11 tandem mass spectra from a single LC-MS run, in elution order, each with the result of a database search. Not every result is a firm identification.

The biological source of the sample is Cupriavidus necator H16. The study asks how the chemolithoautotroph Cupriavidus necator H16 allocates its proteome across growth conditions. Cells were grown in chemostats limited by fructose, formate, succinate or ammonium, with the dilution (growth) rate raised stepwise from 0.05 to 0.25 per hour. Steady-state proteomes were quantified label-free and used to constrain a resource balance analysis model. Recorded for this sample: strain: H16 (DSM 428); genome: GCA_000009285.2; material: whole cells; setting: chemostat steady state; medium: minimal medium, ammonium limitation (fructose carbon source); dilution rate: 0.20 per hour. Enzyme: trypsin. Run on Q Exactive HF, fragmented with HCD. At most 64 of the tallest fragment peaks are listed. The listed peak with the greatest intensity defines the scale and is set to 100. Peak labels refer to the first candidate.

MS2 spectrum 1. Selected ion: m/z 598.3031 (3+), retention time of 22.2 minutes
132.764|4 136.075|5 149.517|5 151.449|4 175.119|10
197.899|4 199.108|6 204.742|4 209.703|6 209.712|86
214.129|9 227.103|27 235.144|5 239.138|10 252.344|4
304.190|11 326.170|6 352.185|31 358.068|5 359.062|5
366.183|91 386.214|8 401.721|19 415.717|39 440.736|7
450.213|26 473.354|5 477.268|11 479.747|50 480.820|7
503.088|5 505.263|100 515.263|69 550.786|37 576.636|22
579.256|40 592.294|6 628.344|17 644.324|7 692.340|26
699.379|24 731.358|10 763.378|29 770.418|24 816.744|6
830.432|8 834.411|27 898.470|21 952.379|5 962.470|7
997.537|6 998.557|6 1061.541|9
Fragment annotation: 175.119 y1 | 450.213 y4 | 579.256 y5 | 692.340 y6 | 763.378 y7 | 834.411 y8 | 962.470 y9 | 1061.541 y10 | 644.324 y12^2 | 214.129 b2 | 505.263 b5 | 731.358 b7 | 366.183 b7^2 | 830.432 b8 | 415.717 b8^2 | 479.747 b9^2 | 515.263 b10^2 | 550.786 b11^2 | 386.214 y4-64 | 628.344 y6-64 | 699.379 y7-64 | 770.418 y8-64 | 898.470 y9-64 | 997.537 y10-64 | 477.268 a5 | 576.636 p-64^3 | 592.294 p-17^3 | 199.108 internal-PE-28 | 227.103 internal-PE | 326.170 internal-PEV
Proposed peptides:
* GRPGHPEVQAAIEGAM[+15.9949]R picked at isotope +1, 0.99

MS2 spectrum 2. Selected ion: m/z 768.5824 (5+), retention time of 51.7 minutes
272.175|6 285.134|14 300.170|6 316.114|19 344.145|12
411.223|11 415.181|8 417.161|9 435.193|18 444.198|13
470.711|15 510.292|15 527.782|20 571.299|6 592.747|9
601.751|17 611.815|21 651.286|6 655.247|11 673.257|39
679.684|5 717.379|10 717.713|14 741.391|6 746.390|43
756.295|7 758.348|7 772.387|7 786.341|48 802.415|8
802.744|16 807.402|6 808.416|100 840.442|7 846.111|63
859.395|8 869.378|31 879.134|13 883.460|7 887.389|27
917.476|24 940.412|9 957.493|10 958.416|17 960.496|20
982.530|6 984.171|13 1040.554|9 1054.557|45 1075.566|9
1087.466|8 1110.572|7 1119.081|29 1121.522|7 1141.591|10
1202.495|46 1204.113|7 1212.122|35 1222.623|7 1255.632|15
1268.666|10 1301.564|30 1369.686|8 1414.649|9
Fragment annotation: 411.223 y3 | 510.292 y4 | 772.387 y6 | 1054.557 y9 | 527.782 y9^2 | 1141.591 y10 | 571.299 y10^2 | 1255.632 y11 | 883.460 y16^2 | 679.684 y18^3 | 1075.566 y19^2 | 717.379 y19^3 | 1119.081 y20^2 | 746.390 y20^3 | 1212.122 y21^2 | 808.416 y21^3 | 1268.666 y22^2 | 846.111 y22^3 | 879.134 y23^3 | 917.476 y24^3 | 960.496 y25^3 | 984.171 y26^3 | 285.134 b2 | 673.257 b6 | 786.341 b7 | 887.389 b8 | 444.198 b8^2 | 1087.466 b10 | 1202.495 b11 | 601.751 b11^2 | 1301.564 b12 | 651.286 b12^2 | 1414.649 b13 | 1110.572 y20-17^2 | 655.247 b6-18 | 869.378 b8-18 | 435.193 b8-18^2 | 940.412 b9-18 | 470.711 b9-18^2 | 592.747 b11-18^2 | 758.348 a7 | 859.395 a8 | 272.175 internal-IW-28 | 300.170 internal-IW | 316.114 internal-AED | 344.145 internal-EDV | 415.181 internal-AEDV | 417.161 internal-TAED | 717.713 y19^3 13C
Proposed peptides:
* FHDGSELTAEDVIWSLDRPATIQNSPGKFDVYTK picked at isotope +2, 0.99

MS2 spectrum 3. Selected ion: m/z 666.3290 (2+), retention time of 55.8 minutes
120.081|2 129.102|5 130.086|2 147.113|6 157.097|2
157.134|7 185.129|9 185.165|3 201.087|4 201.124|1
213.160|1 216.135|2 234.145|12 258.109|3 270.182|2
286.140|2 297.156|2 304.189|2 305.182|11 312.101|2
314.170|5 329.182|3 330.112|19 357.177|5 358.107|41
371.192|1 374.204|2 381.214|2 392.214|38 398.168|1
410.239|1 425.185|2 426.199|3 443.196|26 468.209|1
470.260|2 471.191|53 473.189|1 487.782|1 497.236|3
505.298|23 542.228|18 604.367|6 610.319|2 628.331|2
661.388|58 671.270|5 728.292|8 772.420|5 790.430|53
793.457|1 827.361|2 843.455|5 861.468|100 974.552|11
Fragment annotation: 147.113 y1 | 234.145 y2 | 305.182 y3 | 392.214 y4 | 505.298 y5 | 604.367 y6 | 661.388 y7 | 790.430 y8 | 861.468 y9 | 974.552 y10 | 487.782 y10^2 | 358.107 b3 | 471.191 b4 | 542.228 b5 | 671.270 b6 | 728.292 b7 | 827.361 b8 | 129.102 y1-18 | 130.086 y1-17 | 216.135 y2-18 | 374.204 y4-18 | 772.420 y8-18 | 843.455 y9-18 | 330.112 a3 | 443.196 a4 | 157.097 internal-GV | 157.134 internal-IA-28 | 185.129 internal-IA | 185.165 internal-VI-28 | 201.087 internal-AE | 201.124 internal-IS | 213.160 internal-VI | 258.109 internal-AEG | 270.182 internal-GVI | 286.140 internal-EGV | 314.170 internal-IAE | 357.177 internal-AEGV | 371.192 internal-IAEG
Proposed peptides:
* C[+39.9949]DVIAEGVISASK, 0.70

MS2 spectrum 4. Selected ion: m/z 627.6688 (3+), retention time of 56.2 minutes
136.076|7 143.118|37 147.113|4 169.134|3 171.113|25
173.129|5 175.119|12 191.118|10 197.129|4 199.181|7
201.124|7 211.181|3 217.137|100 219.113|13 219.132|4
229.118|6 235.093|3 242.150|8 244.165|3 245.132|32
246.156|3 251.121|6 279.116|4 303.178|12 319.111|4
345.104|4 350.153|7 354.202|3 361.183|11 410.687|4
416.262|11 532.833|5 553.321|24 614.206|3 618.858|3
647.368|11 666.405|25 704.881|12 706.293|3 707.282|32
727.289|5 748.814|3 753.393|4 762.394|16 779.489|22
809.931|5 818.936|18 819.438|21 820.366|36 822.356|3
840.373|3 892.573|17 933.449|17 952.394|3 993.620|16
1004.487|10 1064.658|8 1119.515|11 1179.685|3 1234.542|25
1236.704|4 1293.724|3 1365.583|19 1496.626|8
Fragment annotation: 175.119 y1 | 246.156 y2 | 303.178 y3 | 416.262 y4 | 553.321 y5 | 666.405 y6 | 779.489 y7 | 892.573 y8 | 993.620 y9 | 1064.658 y10 | 532.833 y10^2 | 1179.685 y11 | 1236.704 y12 | 618.858 y12^2 | 1293.724 y13 | 647.368 y13^2 | 704.881 y14^2 | 762.394 y15^2 | 818.936 y16^2 | 245.132 b2 | 753.393 y15-18^2 | 809.931 y16-18^2 | 217.137 a2 | 143.118 internal-LG-28 | 171.113 internal-LG | 201.124 internal-LD-28 | 229.118 internal-LD | 242.150 internal-LGA | 345.104 internal-DDGG | 819.438 y16^2 13C
Proposed peptides:
* MILDDGGDATLLLHLGAR, 0.99

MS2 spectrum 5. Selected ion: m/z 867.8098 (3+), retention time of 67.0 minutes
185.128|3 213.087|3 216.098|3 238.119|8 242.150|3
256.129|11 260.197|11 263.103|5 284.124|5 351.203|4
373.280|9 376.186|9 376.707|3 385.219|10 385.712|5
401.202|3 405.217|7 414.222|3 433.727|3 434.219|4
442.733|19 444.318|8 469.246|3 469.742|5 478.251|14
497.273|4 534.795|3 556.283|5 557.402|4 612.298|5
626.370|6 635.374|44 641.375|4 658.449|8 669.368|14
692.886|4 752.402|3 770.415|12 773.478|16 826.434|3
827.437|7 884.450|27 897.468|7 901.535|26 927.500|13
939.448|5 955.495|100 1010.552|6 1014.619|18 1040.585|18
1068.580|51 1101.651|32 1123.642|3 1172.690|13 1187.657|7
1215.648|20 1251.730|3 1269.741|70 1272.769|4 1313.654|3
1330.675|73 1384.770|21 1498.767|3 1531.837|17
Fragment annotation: 260.197 y2 | 373.280 y3 | 444.318 y4 | 557.402 y5 | 658.449 y6 | 773.478 y7 | 901.535 y8 | 1014.619 y9 | 1101.651 y10 | 1172.690 y11 | 1269.741 y12 | 635.374 y12^2 | 1384.770 y13 | 692.886 y13^2 | 1531.837 y14 | 385.219 b3 | 556.283 b5 | 669.368 b6 | 770.415 b7 | 385.712 b7^2 | 827.437 b8 | 414.222 b8^2 | 884.450 b9 | 442.733 b9^2 | 955.495 b10 | 478.251 b10^2 | 1068.580 b11 | 534.795 b11^2 | 1215.648 b12 | 1330.675 b13 | 1498.767 b15 | 1251.730 y12-18 | 626.370 y12-18^2 | 752.402 b7-18 | 376.707 b7-18^2 | 405.217 b8-18^2 | 433.727 b9-18^2 | 434.219 b9-17^2 | 469.246 b10-18^2 | 469.742 b10-17^2 | 1313.654 b13-17 | 641.375 a6 | 927.500 a10 | 1040.585 a11 | 1187.657 a12 | 185.128 internal-AI | 213.087 internal-DP | 216.098 internal-TGG | 238.119 internal-PAS-18 | 242.150 internal-LQ | 256.129 internal-PAS | 263.103 internal-FD | 284.124 internal-DPA | 376.186 internal-IFD | 401.202 internal-DTLA | 497.273 internal-PASLQ | 612.298 internal-PASLQD
Proposed peptides:
* RIDGNLTGGAIFDPASLQDTLALLK picked at isotope +2, 0.99

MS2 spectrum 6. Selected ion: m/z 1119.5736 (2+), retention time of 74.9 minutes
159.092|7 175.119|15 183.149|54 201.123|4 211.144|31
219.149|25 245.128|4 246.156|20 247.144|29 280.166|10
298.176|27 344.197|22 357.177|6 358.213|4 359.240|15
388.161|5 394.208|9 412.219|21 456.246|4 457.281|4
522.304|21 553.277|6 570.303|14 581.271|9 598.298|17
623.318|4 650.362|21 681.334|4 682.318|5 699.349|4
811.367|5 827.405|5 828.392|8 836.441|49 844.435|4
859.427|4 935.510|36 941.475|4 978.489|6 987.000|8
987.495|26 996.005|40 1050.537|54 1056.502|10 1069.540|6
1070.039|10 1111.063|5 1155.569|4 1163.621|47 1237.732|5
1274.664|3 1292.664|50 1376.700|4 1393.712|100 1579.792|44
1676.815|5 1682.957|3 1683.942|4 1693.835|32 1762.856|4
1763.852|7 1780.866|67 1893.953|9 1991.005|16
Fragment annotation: 175.119 y1 | 246.156 y2 | 359.240 y3 | 522.304 y4 | 650.362 y5 | 836.441 y6 | 935.510 y7 | 1050.537 y8 | 1163.621 y9 | 1292.664 y10 | 1393.712 y11 | 1579.792 y12 | 1693.835 y13 | 1780.866 y14 | 1893.953 y15 | 1991.005 y16 | 996.005 y16^2 | 1069.540 y17^2 | 247.144 b2 | 344.197 b3 | 457.281 b4 | 844.435 b7 | 1274.664 y10-18 | 1676.815 y13-17 | 1762.856 y14-18 | 1763.852 y14-17 | 987.000 y16-18^2 | 987.495 y16-17^2 | 827.405 b7-17 | 219.149 a2 | 183.149 internal-PI-28 | 201.123 internal-IS | 211.144 internal-PI | 245.128 internal-FP | 280.166 internal-PIS-18 | 298.176 internal-PIS | 358.213 internal-FPI | 388.161 internal-SNW | 412.219 internal-PISN | 598.298 internal-PISNW | 699.349 internal-PISNWT | 159.092 imm W | 1070.039 y17^2 13C
Proposed peptides:
* VFPISNWTELDVWQYIAR picked at isotope +1, 0.99

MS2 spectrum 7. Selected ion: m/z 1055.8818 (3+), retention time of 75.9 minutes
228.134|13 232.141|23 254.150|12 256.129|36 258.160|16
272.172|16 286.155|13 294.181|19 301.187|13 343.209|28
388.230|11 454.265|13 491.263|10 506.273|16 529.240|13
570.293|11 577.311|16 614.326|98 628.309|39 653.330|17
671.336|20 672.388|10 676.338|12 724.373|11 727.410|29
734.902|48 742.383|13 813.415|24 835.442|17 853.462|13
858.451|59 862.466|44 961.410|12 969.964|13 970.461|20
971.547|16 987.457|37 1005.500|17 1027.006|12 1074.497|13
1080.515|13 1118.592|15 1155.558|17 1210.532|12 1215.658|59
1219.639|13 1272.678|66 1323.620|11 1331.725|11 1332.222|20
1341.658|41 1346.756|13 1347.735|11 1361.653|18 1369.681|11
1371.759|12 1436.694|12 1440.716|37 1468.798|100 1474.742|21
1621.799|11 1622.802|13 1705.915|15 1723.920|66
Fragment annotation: 232.141 y2 | 388.230 y4 | 614.326 y6 | 727.410 y7 | 858.451 y8 | 1215.658 y11 | 1272.678 y12 | 1468.798 y14 | 734.902 y14^2 | 1723.920 y17 | 862.466 y17^2 | 286.155 b2 | 529.240 b5 | 628.309 b6 | 987.457 b9 | 1369.681 b13 | 1440.716 b14 | 1705.915 y17-18 | 853.462 y17-18^2 | 258.160 a2 | 228.134 internal-VGA | 254.150 internal-PVG | 256.129 internal-PGT | 454.265 internal-PLTAA | 570.293 internal-PDFPL | 671.336 internal-PDFPLT
Proposed peptides:
* WVGADVPDFPLTAAPGTPVGPFIMLPEGVGR picked at isotope +2, 0.99

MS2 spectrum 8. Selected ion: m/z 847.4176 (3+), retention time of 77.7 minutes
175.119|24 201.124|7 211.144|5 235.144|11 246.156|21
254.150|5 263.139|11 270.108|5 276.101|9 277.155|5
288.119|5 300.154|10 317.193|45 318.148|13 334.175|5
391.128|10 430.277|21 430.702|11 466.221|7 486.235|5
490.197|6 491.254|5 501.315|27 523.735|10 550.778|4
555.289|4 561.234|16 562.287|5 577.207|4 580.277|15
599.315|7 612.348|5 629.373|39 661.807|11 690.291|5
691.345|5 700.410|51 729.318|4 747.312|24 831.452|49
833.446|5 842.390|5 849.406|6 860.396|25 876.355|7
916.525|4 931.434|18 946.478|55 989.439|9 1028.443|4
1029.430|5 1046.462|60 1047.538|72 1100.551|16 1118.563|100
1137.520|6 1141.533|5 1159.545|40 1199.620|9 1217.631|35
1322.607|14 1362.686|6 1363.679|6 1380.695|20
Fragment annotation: 175.119 y1 | 246.156 y2 | 317.193 y3 | 430.277 y4 | 501.315 y5 | 629.373 y6 | 700.410 y7 | 831.452 y8 | 946.478 y9 | 1118.563 y11 | 1217.631 y12 | 1380.695 y13 | 318.148 b3 | 561.234 b5 | 747.312 b6 | 860.396 b7 | 931.434 b8 | 1046.462 b9 | 1159.545 b10 | 1322.607 b11 | 612.348 y6-17 | 1100.551 y11-18 | 550.778 y11-18^2 | 1199.620 y12-18 | 1362.686 y13-18 | 1363.679 y13-17 | 254.150 b3-64 | 842.390 b7-18 | 1028.443 b9-18 | 1029.430 b9-17 | 1141.533 b10-18 | 235.144 internal-YV-28 | 263.139 internal-YV | 270.108 internal-ATD-18 | 276.101 internal-M[+15.9949]Q | 277.155 internal-IY | 288.119 internal-ATD | 300.154 internal-LAD | 334.175 internal-YVA | 391.128 internal-M[+15.9949]QD | 486.235 internal-DWLA | 490.197 internal-VM[+15.9949]QD | 577.207 internal-M[+15.9949]QDW
Proposed peptides:
* AVM[+15.9949]QDWLADIYVATDMAQALAAR picked at isotope +1, 0.99

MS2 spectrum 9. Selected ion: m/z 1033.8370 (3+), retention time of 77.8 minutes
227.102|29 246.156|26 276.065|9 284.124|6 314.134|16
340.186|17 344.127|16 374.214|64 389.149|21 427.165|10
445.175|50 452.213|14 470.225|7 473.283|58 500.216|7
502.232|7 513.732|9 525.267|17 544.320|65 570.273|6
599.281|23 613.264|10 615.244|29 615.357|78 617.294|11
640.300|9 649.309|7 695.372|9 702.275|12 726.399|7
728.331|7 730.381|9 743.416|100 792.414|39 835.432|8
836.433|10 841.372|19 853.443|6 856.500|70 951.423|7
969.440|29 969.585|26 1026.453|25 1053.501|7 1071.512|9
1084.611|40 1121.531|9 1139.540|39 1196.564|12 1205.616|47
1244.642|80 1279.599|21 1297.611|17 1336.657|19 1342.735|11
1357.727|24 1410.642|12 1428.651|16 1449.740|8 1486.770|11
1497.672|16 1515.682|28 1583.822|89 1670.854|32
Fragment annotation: 246.156 y2 | 374.214 y3 | 473.283 y4 | 544.320 y5 | 615.357 y6 | 743.416 y7 | 856.500 y8 | 969.585 y9 | 1084.611 y10 | 1244.642 y11 | 1357.727 y12 | 1486.770 y13 | 1583.822 y14 | 792.414 y14^2 | 1670.854 y15 | 344.127 b3 | 445.175 b4 | 613.264 b6 | 841.372 b8 | 969.440 b9 | 1026.453 b10 | 1139.540 b11 | 1196.564 b12 | 1297.611 b13 | 1428.651 b14 | 1515.682 b15 | 427.165 b4-18 | 951.423 b9-18 | 1121.531 b11-18 | 1279.599 b13-18 | 1410.642 b14-18 | 1497.672 b15-18 | 227.102 internal-PE | 276.065 internal-C[+57.0215]D | 284.124 internal-PAD | 314.134 internal-SPE | 340.186 internal-PEI | 389.149 internal-IC[+57.0215]D | 500.216 internal-PEIC[+57.0215] | 502.232 internal-IC[+57.0215]DL | 525.267 internal-PADLQ | 615.244 internal-PEIC[+57.0215]D | 728.331 internal-PEIC[+57.0215]DL
Proposed peptides:
* DPMTPADLQGLGTMSPEIC[+57.0215]DLLQAAVQAR picked at isotope +1, 0.98

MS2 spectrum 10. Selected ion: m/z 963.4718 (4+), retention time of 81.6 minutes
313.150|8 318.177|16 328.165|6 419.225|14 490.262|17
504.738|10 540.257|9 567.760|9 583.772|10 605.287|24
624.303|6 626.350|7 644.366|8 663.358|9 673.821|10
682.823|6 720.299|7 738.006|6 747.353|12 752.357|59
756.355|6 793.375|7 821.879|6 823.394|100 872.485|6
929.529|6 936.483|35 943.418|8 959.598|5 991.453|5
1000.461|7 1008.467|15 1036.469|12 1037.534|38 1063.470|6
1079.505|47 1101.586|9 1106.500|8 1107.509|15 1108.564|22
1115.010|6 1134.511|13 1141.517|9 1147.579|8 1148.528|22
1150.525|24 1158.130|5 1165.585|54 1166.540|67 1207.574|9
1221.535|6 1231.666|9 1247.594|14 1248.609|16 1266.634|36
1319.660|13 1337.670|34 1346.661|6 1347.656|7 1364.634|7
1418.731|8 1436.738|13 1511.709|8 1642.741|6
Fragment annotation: 318.177 y4 | 419.225 y5 | 490.262 y6 | 605.287 y7 | 752.357 y8 | 936.483 y10 | 1037.534 y11 | 1108.564 y12 | 1165.585 y13 | 1266.634 y14 | 1337.670 y15 | 1436.738 y16 | 328.165 b4 | 663.358 b7 | 823.394 b8 | 1008.467 b10 | 504.738 b10^2 | 1079.505 b11 | 540.257 b11^2 | 1166.540 b12 | 583.772 b12^2 | 1364.634 b14 | 682.823 b14^2 | 1511.709 b15 | 756.355 b15^2 | 1642.741 b16 | 821.879 b16^2 | 943.418 b18^2 | 1115.010 b21^2 | 1150.525 b22^2 | 1147.579 y13-18 | 1319.660 y15-18 | 1418.731 y16-18 | 1148.528 b12-18 | 673.821 b14-18^2 | 747.353 b15-18^2 | 1106.500 b21-17^2 | 1141.517 b22-18^2 | 1247.594 b24-18^2 | 720.299 internal-PTFMQD
Proposed peptides:
* AQGAVHVC[+57.0215]NAASPTFMQDLTEALVATGATIAFDATGGGK picked at isotope +2, 0.99

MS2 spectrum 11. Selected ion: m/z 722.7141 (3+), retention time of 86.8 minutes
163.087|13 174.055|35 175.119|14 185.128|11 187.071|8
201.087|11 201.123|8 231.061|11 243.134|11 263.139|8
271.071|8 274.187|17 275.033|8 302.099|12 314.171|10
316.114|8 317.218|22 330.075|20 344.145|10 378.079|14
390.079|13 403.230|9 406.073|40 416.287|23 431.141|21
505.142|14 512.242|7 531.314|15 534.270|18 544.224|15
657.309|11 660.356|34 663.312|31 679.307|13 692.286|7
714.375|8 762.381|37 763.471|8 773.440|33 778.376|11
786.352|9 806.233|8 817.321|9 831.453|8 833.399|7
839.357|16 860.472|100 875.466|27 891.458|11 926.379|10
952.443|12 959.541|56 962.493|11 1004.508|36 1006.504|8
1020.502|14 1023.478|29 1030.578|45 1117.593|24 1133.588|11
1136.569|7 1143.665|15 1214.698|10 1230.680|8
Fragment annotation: 317.218 y3 | 416.287 y4 | 531.314 y5 | 660.356 y6 | 773.440 y7 | 860.472 y8 | 959.541 y9 | 1030.578 y10 | 1143.665 y11 | 1214.698 y12 | 692.286 b6 | 839.357 b7 | 952.443 b8 | 1023.478 b9 | 1136.569 b10 | 163.087 a1 | 344.145 internal-EDV
Proposed peptides:
* W[+3.9949]DSLGEFLALAVSLEDVGIK, 0.90